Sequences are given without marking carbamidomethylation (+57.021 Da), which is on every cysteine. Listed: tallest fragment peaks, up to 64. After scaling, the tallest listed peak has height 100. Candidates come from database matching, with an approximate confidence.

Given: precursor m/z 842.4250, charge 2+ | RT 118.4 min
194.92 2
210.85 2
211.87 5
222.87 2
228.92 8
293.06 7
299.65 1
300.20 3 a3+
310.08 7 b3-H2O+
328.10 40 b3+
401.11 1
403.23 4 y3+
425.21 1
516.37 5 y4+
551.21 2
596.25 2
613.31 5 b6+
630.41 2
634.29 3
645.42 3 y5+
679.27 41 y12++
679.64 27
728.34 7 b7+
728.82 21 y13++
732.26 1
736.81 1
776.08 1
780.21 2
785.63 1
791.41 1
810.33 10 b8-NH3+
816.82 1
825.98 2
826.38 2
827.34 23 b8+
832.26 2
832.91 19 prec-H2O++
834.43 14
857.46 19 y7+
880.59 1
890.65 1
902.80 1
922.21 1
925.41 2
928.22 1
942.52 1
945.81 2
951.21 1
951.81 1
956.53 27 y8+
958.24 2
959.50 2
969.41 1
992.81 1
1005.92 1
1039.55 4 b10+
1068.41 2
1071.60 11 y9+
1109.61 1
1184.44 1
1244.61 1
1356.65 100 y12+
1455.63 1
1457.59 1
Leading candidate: NNVPGMDVPDEIIDR (confidence 0.99)
Modified residues: none | Share of listed intensity explained: 74% | Order not fixed by the main ion series: P4-M6, P9-D10, I13-R15

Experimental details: Material from Desulfococcus multivorans DSM 2059 was analysed. Cell pellets lysed in urea/thiourea buffer, reduced (DTT), alkylated (iodoacetamide), trypsin in-solution digest; nanoLC trap-column with 25 cm C18, 240-min gradient; captive spray ESI, amaZon speed ETD ion trap, positive mode, top-20 MS/MS. Sample conditions: strain: 1be1 (DSM 2059); material: cells; extract: whole-cell lysate, tryptic digest (soluble proteins, shotgun). Peptides were produced with trypsin as the protease. Measured on Bruker Daltonics amaZon series. MS2 resolution: low (0.5 m/z tolerance).